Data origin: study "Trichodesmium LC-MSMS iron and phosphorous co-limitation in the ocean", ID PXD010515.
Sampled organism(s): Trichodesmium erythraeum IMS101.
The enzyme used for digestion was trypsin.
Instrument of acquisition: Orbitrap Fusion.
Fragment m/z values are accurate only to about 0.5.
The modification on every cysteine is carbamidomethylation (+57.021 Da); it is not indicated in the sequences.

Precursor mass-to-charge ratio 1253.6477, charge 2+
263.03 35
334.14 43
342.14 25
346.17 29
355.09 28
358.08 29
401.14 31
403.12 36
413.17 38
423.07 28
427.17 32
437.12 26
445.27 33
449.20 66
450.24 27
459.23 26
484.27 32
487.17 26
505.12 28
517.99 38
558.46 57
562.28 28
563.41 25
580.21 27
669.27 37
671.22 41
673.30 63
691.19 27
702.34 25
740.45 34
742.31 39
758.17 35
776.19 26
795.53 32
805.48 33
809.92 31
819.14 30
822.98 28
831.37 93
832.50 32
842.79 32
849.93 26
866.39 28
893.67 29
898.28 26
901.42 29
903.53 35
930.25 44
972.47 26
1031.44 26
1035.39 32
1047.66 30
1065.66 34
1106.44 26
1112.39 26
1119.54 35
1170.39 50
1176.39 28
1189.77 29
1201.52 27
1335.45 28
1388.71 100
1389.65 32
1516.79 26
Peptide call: EIDFWLVSQPAFLEASDLANIK
Estimated confidence: fairly high, 90%
PTMs: none
Theoretical neutral mass: 2505.2791 Da
Intensity explained: 30%
Protein match: DUF2488 family protein (Tery_4176, Q10X42)
Position in protein: 39-60
Measured neutral mass: 2505.281 Da
Order not shown by the fragments: E1-D3, L6-V7, P10-E14, A15-S16, A19-K22
Assigned peaks:
263.03 35 unassigned
334.14 43 unassigned
342.14 25 unassigned
346.17 29 unassigned
355.09 28 unassigned
358.08 29 b3
401.14 31 unassigned
403.12 36 unassigned
413.17 38 unassigned
423.07 28 unassigned
427.17 32 y4-18
437.12 26 unassigned
445.27 33 y4
449.20 66 unassigned
450.24 27 unassigned
459.23 26 unassigned
484.27 32 unassigned
487.17 26 b4-18
505.12 28 b4
517.99 38 unassigned
558.46 57 y5
562.28 28 unassigned
563.41 25 unassigned
580.21 27 unassigned
669.27 37 unassigned
671.22 41 unassigned
673.30 63 y6
691.19 27 b5
702.34 25 unassigned
740.45 34 unassigned
742.31 39 unassigned
758.17 35 unassigned
776.19 26 a6
795.53 32 unassigned
805.48 33 unassigned
809.92 31 unassigned
819.14 30 unassigned
822.98 28 unassigned
831.37 93 y8
832.50 32 y8 isotope
842.79 32 unassigned
849.93 26 unassigned
866.39 28 unassigned
893.67 29 unassigned
898.28 26 unassigned
901.42 29 unassigned
903.53 35 b7
930.25 44 unassigned
972.47 26 b8-18
1031.44 26 unassigned
1035.39 32 unassigned
1047.66 30 unassigned
1065.66 34 unassigned
1106.44 26 unassigned
1112.39 26 unassigned
1119.54 35 unassigned
1170.39 50 unassigned
1176.39 28 unassigned
1189.77 29 unassigned
1201.52 27 unassigned
1335.45 28 unassigned
1388.71 100 y13
1389.65 32 y13 isotope
1516.79 26 y14